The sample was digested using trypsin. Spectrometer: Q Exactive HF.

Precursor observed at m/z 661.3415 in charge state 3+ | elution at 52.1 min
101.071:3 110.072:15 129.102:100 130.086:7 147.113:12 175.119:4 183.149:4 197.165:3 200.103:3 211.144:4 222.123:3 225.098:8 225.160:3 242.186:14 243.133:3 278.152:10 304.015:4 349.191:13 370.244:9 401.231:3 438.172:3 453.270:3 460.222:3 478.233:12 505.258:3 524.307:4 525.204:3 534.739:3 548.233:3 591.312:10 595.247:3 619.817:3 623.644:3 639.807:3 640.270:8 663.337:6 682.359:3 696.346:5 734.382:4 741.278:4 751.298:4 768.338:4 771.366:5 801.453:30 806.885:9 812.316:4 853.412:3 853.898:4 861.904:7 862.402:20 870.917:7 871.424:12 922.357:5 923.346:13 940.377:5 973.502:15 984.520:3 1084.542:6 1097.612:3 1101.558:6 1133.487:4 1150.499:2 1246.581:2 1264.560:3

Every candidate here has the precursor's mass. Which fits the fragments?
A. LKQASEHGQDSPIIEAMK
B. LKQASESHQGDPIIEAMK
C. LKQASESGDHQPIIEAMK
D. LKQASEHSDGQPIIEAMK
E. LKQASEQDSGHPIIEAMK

Option B, LKQASESHQGDPIIEAMK. The b and y ion matches total 15 for A, 19 for B, 16 for C, 16 for D and 15 for E.

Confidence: confident, 99%
Explained peaks:
mz,ion
147.113,y1
278.152,y2
349.191,y3
478.233,y4
591.312,y5
801.453,y7
401.231,y7++
973.502,y9
1101.558,y10
619.817,y11++
663.337,y12++
771.366,y14++
806.885,y15++
870.917,y16++
623.644,y17+++
242.186,b2
370.244,b3
505.258,b9++
639.807,b12++
696.346,b13++
129.102,y1-H2O
130.086,y1-NH3
460.222,y4-H2O
1084.542,y10-NH3
861.904,y16-H2O++
862.402,y16-NH3++
225.160,b2-NH3
183.149,int(PI-CO)
200.103,int(QA)
211.144,int(PI)
225.098,int(SH)
243.133,int(IE)
438.172,int(HQGD)
453.270,int(PIIE)
524.307,int(PIIEA)
101.071,Q immonium
110.072,H immonium
871.424,y16++ iso1